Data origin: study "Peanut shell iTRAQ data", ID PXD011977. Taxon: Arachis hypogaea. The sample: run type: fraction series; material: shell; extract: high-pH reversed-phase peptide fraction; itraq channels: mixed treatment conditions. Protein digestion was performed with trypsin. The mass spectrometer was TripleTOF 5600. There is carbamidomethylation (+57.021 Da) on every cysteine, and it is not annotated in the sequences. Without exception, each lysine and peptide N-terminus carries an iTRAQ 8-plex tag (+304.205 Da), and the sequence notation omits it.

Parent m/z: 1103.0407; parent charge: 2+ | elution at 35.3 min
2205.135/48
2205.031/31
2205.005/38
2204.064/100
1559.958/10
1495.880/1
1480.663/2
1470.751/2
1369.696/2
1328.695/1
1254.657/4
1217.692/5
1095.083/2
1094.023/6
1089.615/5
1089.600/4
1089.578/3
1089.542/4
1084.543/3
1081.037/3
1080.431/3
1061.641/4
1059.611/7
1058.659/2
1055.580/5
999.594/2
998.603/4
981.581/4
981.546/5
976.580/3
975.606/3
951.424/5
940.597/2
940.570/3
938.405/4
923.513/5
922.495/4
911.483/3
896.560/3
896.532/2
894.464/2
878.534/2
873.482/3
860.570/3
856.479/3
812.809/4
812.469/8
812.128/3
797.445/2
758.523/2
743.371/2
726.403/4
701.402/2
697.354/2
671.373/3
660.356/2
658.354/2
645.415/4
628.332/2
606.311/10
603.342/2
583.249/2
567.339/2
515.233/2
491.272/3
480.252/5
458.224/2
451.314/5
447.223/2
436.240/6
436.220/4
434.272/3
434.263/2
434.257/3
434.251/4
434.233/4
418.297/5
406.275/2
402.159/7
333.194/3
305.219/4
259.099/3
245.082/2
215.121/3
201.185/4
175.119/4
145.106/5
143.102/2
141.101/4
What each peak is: 175.119 (y1) | 333.194 (y3) | 434.257 (b1) | 480.252 (y4) | 491.272 (b2) | 606.311 (b3) | 726.403 (y6) | 797.445 (y7) | 894.464 (y8-NH3) | 911.483 (y8) | 951.424 (b6) | 1094.023 (precursor-H2O++) | 1254.657 (y11) | 1369.696 (y12) | 1470.751 (y13)
ID: EGDETDETLNAFVFTGR
Certainty: good, 90%
Monoisotopic mass: 2204.0540 Da | Precursor error: +5.8 ppm | Intensity explained: 11% | Bonds covered: 12 of 16 | From protein: PWWP domain-containing protein (Ahy_A05g023441, A0A445D3X3) | Organism: Arachis hypogaea